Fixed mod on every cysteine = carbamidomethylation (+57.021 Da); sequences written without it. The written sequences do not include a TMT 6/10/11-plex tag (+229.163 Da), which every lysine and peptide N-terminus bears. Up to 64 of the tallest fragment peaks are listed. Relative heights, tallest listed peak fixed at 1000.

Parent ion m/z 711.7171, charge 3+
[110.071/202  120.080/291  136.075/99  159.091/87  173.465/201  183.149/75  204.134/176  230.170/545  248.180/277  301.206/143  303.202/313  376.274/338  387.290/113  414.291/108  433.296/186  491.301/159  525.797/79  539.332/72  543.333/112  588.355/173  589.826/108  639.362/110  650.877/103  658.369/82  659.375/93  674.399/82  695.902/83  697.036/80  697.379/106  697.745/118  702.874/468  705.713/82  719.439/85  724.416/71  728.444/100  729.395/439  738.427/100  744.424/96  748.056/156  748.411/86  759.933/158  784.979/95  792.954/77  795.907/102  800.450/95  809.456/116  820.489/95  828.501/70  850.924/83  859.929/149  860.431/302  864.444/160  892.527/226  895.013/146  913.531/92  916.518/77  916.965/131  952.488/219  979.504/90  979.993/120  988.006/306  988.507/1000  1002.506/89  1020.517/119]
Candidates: no reliable match
Measured neutral mass: 2132.129 Da

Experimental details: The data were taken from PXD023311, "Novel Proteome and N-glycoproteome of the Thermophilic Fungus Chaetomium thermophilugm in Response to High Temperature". The sample was obtained from Thermochaetoides thermophila. Conditions of this sample: strain: CGMCC 3.17990; material: mycelium; medium: CCM medium; time: 3 days growth; temperature: 30, 50 and 55 °C mixed in one TMT set; fraction: 6. Enzyme: trypsin. The measurements used Q Exactive Plus as the mass spectrometer and HCD for fragmentation.